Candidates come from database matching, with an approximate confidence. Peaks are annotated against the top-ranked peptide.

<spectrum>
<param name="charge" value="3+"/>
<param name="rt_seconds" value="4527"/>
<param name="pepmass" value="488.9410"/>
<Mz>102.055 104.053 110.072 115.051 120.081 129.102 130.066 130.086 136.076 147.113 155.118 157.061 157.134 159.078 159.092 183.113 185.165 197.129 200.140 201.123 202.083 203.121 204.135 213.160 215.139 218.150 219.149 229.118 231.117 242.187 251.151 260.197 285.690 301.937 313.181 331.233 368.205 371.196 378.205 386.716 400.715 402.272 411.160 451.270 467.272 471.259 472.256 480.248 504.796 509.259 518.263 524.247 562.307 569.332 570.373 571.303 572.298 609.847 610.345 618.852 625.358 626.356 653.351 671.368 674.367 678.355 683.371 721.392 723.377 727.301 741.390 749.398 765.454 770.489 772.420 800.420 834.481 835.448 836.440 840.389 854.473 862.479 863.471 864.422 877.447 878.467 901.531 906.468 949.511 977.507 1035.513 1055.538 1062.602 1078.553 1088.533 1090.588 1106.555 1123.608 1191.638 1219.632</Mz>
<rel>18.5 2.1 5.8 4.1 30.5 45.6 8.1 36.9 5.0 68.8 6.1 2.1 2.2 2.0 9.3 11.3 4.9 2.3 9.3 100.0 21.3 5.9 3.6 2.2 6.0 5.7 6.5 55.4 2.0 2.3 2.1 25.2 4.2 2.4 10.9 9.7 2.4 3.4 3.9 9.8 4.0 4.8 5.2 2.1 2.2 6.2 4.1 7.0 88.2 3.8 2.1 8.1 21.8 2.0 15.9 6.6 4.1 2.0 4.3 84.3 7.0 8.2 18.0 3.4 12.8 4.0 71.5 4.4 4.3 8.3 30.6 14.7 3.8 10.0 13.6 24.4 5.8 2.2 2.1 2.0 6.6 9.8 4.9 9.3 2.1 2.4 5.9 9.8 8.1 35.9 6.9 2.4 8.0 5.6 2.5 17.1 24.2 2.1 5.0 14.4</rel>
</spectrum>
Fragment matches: y1 +K 147.113 | y2 +L 260.197 | y3 +A 331.233 | y4 +A 402.272 | y7 +YLS 765.454 | y9^2 +SR 504.796 | y10 +D 1123.608 | y10^2 562.307 | y11^2 +L 618.852 | y12^2 +E 683.371 | b2 +VE 229.118 | y1-H2O 129.102 | y1-NH3 130.086 | y2-H2O 242.187 | y11-H2O^2 609.847 | y11-NH3^2 610.345 | y12-H2O^2 674.367 | b8-NH3^2 480.248 | a2 201.123 | internal SA 159.078 | Imm-E 102.055 | Imm-Y 136.076
Peptide: VELDSRYLSAALK
Assignment confidence: 99%
Mods: none
Chemical formula: C65H109N17O21
Theoretical neutral mass: 1463.7984 Da
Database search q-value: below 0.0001
Protein's organism: Mus musculus
Another precursor seems to contribute: EHSSTANIIVMSLPVARK (4+, m/z 489.02): y5 570.373 | b7 727.301 | y7 770.489 | b8 840.389 | y8 901.531

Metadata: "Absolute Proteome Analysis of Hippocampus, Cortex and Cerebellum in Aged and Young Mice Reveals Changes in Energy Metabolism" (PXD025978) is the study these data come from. Sample from Mus musculus. The sample: strain: C57BL/10J; extract: SDS lysate, MED FASP LysC and trypsin digest. Proteolysis was carried out with trypsin. The spectra come from Q Exactive HF, and fragmentation was by HCD.